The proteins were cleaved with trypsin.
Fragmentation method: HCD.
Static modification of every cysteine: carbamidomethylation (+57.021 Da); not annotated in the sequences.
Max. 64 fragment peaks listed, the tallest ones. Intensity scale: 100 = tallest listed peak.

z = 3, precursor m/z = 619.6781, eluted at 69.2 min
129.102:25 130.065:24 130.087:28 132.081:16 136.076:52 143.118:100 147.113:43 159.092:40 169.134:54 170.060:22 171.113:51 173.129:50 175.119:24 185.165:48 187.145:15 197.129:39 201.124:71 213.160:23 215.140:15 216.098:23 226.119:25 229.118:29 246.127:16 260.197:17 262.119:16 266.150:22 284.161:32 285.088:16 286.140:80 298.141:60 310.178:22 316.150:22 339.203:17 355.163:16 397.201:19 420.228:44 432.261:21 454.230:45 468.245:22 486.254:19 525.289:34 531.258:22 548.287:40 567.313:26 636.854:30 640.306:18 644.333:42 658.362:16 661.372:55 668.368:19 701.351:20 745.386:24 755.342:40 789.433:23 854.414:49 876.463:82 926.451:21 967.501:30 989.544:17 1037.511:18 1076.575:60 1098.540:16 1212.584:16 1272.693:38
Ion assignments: 143.118: a(2); 876.463: y(7); 286.140: b(3); 201.124: internal-LS; 1076.575: y(9); 298.141: internal-DLS-H2O; 661.372: y(5); 169.134: internal-VP-CO; 171.113: b(2); 173.129: internal-LS-CO; 420.228: y(3); 147.113: y(1); 548.287: y(4); 197.129: internal-VP; 1272.693: y(11); 284.161: internal-SVP; 636.854: y(11) 2+; 229.118: internal-DL; 130.087: y(1)-NH3; 567.313: b(6)-H2O; 129.102: y(1)-H2O; 216.098: internal-SQ; 789.433: y(6); 468.245: b(5)-H2O; 531.258: y(4)-NH3; 316.150: internal-DLS; 266.150: internal-SVP-H2O; 486.254: b(5); 260.197: y(2); 989.544: y(8)
Leading candidate: AVDLSVPVSLSQLQCLK (firm, 99%)
PTMs: only the fixed ones; Calculated monoisotopic mass: 1856.0077 Da; Mass error: +2.5 ppm; Intensity explained: 59%; Bond coverage: 13 of 16; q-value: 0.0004; Neutral mass: 1856.012 Da; Peptide ends: one end was not made by the enzyme; Residues the ladder does not order: A1-V2, L4-S5, P7-V8